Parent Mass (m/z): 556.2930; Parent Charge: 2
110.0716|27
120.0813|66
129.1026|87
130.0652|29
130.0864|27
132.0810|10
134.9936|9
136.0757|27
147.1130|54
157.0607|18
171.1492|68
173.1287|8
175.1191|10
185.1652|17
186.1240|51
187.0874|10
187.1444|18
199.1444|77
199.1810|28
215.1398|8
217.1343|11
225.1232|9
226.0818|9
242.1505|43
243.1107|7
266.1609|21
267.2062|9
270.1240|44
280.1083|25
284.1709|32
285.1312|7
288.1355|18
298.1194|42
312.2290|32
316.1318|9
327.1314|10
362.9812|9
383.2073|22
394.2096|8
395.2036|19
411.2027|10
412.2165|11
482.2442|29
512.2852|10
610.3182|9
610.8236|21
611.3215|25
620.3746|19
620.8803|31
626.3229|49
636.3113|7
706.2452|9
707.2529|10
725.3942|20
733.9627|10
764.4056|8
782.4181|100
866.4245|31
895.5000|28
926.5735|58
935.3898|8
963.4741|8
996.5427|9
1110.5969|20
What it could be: {"N[Deamidated]TLGVNVEHK": "98%"}
Monoisotopic mass: 1110.5669 Da
Organism: Homo sapiens
Marked peaks:
147.11 y1 +K
284.17 y2 +H
512.29 y4 +VE
626.32 y5 +N
725.39 y6 +V
782.42 y7 +G
895.50 y8 +L
996.54 y9 +T
129.10 y1-H2O
130.09 y1-NH3
266.16 y2-H2O
395.20 y3-H2O
764.41 y7-H2O
110.07 H immonium

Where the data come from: The sample material stems from Homo sapiens. Fragmentation was done with HCD.